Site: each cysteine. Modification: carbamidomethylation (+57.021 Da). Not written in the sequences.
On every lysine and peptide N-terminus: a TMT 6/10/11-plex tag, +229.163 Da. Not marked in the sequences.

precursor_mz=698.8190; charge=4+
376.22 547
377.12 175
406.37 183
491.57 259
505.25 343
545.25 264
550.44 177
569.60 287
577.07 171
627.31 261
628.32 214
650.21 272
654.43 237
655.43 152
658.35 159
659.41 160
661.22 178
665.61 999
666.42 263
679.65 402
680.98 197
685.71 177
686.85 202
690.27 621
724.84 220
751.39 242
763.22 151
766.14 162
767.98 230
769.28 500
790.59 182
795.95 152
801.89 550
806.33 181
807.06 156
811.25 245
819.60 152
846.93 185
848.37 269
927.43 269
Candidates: none found
Precursor neutral mass: 2791.247 Da

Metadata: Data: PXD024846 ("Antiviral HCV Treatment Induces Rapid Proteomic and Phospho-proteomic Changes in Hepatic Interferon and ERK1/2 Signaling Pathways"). Sample organism: Homo sapiens. Recorded for this sample: material: liver biopsy; clinical group: chronic hepatitis C virus infection; treatment: before and after direct-acting antiviral therapy mixed in TMT plex. Spectrometer: Orbitrap Fusion. Fragment m/z values are accurate only to about 0.5.